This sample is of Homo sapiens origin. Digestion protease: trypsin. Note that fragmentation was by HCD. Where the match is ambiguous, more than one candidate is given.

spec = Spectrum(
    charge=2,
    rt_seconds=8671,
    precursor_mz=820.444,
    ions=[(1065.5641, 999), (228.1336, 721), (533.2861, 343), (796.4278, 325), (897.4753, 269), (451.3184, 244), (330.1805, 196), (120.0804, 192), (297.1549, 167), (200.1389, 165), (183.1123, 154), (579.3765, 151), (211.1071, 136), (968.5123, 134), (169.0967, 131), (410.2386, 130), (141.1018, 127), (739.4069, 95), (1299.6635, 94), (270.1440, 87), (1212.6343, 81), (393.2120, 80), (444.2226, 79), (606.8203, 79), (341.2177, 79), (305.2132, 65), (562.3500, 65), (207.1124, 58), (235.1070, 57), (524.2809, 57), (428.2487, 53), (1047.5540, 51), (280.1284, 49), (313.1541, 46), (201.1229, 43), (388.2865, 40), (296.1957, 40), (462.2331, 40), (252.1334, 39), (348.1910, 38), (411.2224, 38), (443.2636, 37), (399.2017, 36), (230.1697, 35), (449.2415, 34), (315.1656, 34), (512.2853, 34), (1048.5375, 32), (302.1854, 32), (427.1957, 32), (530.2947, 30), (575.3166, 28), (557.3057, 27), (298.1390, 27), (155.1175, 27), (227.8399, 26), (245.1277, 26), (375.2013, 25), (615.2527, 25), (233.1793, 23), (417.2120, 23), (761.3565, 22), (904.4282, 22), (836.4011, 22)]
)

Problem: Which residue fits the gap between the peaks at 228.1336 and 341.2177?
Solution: Measured gap 113.0841 versus residue mass 113.0841: a match to leucine or isoleucine (L/I).

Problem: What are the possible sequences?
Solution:
  LNISFPATGC[Carbamidomethyl]QK[TMTpro] (confidence 99%)

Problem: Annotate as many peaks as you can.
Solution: 1065.5641 y7, 228.1336 b2, 533.2861 y7²⁺, 796.4278 y4, 897.4753 y5, 451.3184 y1, 330.1805 int ISF-H2O, 120.0804 F immonium, 297.1549 int NIS-H2O, 200.1389 a2, 183.1123 int IS-H2O, 579.3765 y2, 211.1071 b2-NH3, 968.5123 y6, 169.0967 int PA, 410.2386 b4-H2O, 141.1018 int PA-CO, 739.4069 y3, 1299.6635 y9, 270.1440 int PAT, 1212.6343 y8, 606.8203 y8²⁺, 341.2177 b3, 305.2132 tag ion, 562.3500 y2-NH3, 207.1124 int SF-CO, 235.1070 int SF, 524.2809 y7-H2O²⁺, 428.2487 b4, 1047.5540 y7-H2O, 201.1229 int IS, 462.2331 int NISF, 252.1334 int PAT-H2O, 348.1910 int ISF, 411.2224 b4-NH3, 315.1656 int NIS, 1048.5375 y7-NH3, 575.3166 b5, 557.3057 b5-H2O, 245.1277 int FP, 615.2527 int PATGC[Carbamidomethyl]Q, 417.2120 int FPAT

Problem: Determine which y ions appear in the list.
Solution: y1, y2, y3, y4, y5, y6, y7, y8 and y9.